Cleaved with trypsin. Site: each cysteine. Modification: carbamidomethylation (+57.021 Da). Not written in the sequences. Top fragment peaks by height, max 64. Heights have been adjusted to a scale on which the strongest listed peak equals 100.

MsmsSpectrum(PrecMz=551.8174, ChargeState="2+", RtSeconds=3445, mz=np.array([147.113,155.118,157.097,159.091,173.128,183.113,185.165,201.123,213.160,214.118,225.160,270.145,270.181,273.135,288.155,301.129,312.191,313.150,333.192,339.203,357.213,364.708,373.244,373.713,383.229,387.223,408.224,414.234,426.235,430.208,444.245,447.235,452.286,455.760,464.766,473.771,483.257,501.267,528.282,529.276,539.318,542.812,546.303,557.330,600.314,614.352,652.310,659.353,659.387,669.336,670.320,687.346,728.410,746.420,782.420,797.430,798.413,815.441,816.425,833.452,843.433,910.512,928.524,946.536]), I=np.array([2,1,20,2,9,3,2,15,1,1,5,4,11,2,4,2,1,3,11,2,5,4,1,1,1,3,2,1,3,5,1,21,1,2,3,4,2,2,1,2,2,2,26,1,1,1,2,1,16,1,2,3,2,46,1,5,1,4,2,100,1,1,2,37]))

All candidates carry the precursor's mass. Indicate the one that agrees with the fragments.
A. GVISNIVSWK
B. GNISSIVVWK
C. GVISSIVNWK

C = GVISSIVNWK. The counts of b and y ions that match are 10 for A, 2 for B and 15 for C.

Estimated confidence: 99%
Peak identities: 147.113 y1; 157.097 b2; 159.091 immonium W; 173.128 int(IS-CO); 183.113 int(IS-H2O); 185.165 int(VI-CO); 201.123 int(IS); 213.160 int(VI); 214.118 int(VN); 270.145 int(ISS-H2O); 270.181 b3; 273.135 int(NW-CO); 288.155 int(ISS); 301.129 int(NW); 333.192 y2; 339.203 b4-H2O; 357.213 b4; 364.708 y6-H2O^2; 373.713 y6^2; 387.223 int(VISS); 408.224 y7-H2O^2; 414.234 int(SIVN); 426.235 b5-H2O; 430.208 y3-NH3; 444.245 b5; 447.235 y3; 464.766 y8-H2O^2; 473.771 y8^2; 529.276 y4-NH3; 539.318 b6-H2O; 542.812 parent-H2O^2; 546.303 y4; 557.330 b6; 659.387 y5; 728.410 y6-H2O; 746.420 y6; 815.441 y7-H2O; 816.425 y7-NH3; 833.452 y7; 928.524 y8-H2O; 946.536 y8